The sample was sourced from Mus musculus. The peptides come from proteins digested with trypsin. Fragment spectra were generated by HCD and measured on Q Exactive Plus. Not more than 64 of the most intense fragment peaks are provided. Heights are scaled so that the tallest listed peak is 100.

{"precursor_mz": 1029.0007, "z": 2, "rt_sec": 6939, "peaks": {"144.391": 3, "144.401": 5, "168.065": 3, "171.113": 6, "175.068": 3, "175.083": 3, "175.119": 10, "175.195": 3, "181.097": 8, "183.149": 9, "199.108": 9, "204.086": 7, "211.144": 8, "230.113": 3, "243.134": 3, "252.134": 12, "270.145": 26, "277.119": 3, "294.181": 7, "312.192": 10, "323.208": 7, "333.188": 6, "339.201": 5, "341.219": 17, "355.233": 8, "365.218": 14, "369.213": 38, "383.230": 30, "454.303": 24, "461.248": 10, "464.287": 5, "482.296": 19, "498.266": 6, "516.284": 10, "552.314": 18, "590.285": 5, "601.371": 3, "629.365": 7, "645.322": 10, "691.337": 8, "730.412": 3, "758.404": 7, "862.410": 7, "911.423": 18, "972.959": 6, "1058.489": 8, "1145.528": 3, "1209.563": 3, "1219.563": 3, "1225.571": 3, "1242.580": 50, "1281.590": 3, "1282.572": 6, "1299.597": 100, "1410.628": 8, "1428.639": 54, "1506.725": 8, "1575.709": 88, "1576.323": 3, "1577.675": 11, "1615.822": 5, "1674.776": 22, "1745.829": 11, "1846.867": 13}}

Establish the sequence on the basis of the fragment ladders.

Precursor m/z 1029.0007, charge 2+, neutral mass 2055.987 Da.

y series, C-terminal end first, starting from the mass of water plus a proton (19.018):
y1 175.119: +156.101 = R
y3 333.188: +158.069 = a mass that would fit A + S, or G + T
y4 461.248: +128.060 = Q
y5 590.285: +129.037 = E
y6 691.337: +101.052 = T
y8 911.423: +220.086 = a mass that would fit G + Y
y9 1058.489: +147.066 = F
y10 1145.528: +87.039 = S
y11 1242.580: +97.052 = P
y12 1299.597: +57.017 = G
y13 1428.639: +129.042 = E
y14 1575.709: +147.070 = F
y15 1674.776: +99.067 = V
y16 1745.829: +71.053 = A
y17 1846.867: +101.038 = T
MH+ exceeds the last y ion by 210.13, corresponding to a mass that would fit L/I + P

b-ion series, N-terminus onward, starting at 1.007 (a proton):
b2 211.144: +210.137 = a mass that would fit L/I + P
b3 312.192: +101.048 = T
b4 383.230: +71.038 = A
b5 482.296: +99.066 = V
b6 629.365: +147.069 = F
b7 758.404: +129.039 = E

Combined: <210.137>TAVFEGPSF<220.086>TEQ<158.069>R. These steps give only the mass of each gap.

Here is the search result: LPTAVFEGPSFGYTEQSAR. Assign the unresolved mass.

LP weighs 210.137, for the gap of 210.137.
GY weighs 220.085, for the gap of 220.086.
SA weighs 158.069, for the gap of 158.069.
Total: 2055.990 Da calculated, 2055.987 Da from the precursor.

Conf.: 99%
What each peak is: y12 1299.597, y14 1575.709, y13 1428.639, y11 1242.580, internal-PTAV 369.213, b4 383.230, internal-PTA 270.145, a5 454.303, y15 1674.776, b5 482.296, y8 911.423, b4-H2O 365.218, y17 1846.867, internal-PTA-H2O 252.134, y16 1745.829, b3 312.192, internal-PTAVF 516.284, internal-PTAVFE 645.322, y4 461.248, y1 175.119, internal-PT 199.108, a2 183.149, y6 691.337, y13-H2O 1410.628, y9 1058.489, b2 211.144, a4 355.233, internal-PT-H2O 181.097, b6 629.365, b3-H2O 294.181, b7 758.404, y12-NH3 1282.572, internal-AV 171.113, y3 333.188, b5-H2O 464.287, y5 590.285, a6 601.371, internal-FE 277.119, a7 730.412, y10 1145.528, y12-H2O 1281.590